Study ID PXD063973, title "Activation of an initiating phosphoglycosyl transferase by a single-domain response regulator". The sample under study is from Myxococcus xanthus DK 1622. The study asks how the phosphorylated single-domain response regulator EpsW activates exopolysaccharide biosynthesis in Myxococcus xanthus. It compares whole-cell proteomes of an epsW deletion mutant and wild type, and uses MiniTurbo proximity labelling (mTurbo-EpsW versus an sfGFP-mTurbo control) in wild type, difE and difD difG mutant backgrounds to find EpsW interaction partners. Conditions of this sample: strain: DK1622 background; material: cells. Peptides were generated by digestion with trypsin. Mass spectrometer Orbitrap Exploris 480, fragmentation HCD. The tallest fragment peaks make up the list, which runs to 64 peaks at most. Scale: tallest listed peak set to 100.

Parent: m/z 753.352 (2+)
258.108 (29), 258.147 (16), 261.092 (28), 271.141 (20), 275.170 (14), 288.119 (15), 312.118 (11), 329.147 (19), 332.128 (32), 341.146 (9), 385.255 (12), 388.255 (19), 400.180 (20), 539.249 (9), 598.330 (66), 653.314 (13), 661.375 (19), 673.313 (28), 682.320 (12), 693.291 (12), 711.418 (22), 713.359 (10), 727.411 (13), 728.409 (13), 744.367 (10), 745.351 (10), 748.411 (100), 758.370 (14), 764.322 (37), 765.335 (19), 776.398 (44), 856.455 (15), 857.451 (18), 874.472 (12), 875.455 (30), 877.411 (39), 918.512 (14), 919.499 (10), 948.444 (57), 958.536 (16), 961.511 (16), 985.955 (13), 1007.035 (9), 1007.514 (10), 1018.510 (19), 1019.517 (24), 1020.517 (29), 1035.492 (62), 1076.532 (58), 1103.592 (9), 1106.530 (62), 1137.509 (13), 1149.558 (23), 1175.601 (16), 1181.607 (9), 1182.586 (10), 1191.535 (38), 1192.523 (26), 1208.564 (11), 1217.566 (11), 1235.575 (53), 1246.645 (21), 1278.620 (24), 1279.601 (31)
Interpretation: AAQEAC[+57.0215]VDSWLQK
Confidence: 0.90
PTMs: carbamidomethylation on C6 | Cleavages seen: 9 of 12 | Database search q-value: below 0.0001 | Protein's organism: Myxococcus xanthus | Observed mass: 1504.689 Da | Order taken from the database: S9-W10, Q12-K13
Assigned peaks: 258.147 y2-NH3, 271.141 b3, 275.170 y2, 329.147 internal-AQE, 388.255 y3, 400.180 b4, 661.375 y5, 673.313 y11-H2O^2, 682.320 y11^2, 758.370 y6-H2O, 776.398 y6, 857.451 y7-H2O, 875.455 y7, 1035.492 y8, 1106.530 y9, 1217.566 y10-H2O, 1235.575 y10